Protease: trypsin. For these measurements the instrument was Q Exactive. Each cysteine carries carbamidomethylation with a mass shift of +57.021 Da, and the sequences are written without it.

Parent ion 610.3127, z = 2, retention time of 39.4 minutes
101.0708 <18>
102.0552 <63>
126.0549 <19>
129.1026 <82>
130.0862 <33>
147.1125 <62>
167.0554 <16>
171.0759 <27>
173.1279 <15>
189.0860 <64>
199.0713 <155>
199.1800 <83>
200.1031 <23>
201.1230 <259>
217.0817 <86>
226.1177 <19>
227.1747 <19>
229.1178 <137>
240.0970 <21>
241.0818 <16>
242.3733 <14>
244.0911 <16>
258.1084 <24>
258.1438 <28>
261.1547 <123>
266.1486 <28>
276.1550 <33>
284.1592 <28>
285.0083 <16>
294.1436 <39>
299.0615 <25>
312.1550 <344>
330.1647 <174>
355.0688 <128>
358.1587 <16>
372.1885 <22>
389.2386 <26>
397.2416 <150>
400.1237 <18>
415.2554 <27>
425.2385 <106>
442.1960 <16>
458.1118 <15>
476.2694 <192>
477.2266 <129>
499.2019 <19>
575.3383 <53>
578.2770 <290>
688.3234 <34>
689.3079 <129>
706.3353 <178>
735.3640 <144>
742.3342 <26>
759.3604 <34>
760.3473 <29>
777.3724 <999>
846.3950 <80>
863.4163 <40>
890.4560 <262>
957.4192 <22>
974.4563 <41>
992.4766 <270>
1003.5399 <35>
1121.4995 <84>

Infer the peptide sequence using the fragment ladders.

Precursor m/z 610.3127, charge 2+, neutral mass 1218.611 Da.

y ions read from the C-terminal end; the starting point is water plus a proton (19.018):
y1 147.1125: +128.0947 = K
y2 261.1547: +114.0422 = N
y4 477.2266: +216.0719 = a gap consistent with D + T, or E + S
y5 578.2770: +101.0504 = T
y6 706.3353: +128.0583 = Q
y7 777.3724: +71.0371 = A
y8 890.4560: +113.0836 = L/I
y9 1003.5399: +113.0839 = L/I
Final y -> MH+: 216.08 = a gap consistent with D + T, or E + S

b ions read from the N-terminal end; the starting point is a proton (1.007):
b2 217.0817: +216.0744 = a gap consistent with D + T, or E + S
b3 330.1647: +113.0830 = L/I

Partial sequence: [216.0744 Da]LLAQT[216.0719 Da]NK. L = Leu or Ile.

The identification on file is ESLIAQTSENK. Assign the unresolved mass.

Gap 216.0744 -> ES (216.075)
Gap 216.0719 -> SE (216.075)
Peptide mass: 1218.609 Da (calculated).

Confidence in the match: 0.99
Matched peaks:
- 777.3724: y7
- 312.1550: b3-H2O
- 578.2770: y5
- 890.4560: y8
- 201.1230: internal SL
- 706.3353: y6
- 330.1647: b3
- 199.0713: b2-H2O
- 689.3079: y6-NH3
- 477.2266: y4
- 261.1547: y2
- 425.2385: b4-H2O
- 217.0817: b2
- 199.1800: internal LI-CO
- 129.1026: y1-H2O
- 189.0860: a2
- 102.0552: a1
- 147.1125: y1
- 1003.5399: y9
- 759.3604: y7-H2O
- 688.3234: y6-H2O
- 130.0862: y1-NH3
- 760.3473: y7-NH3
- 200.1031: internal AQ
- 372.1885: y3-H2O
- 227.1747: internal LI
- 101.0708: Imm-Q
- 244.0911: internal EN
- 173.1279: internal SL-CO
Probably co-isolated: VEEQCVSLEK/2 at m/z 610.80, with b2 229.1178, y2 276.1550, b3 358.1587, y3 389.2386, y4 476.2694, y5 575.3383, y6 735.3640, y8 992.4766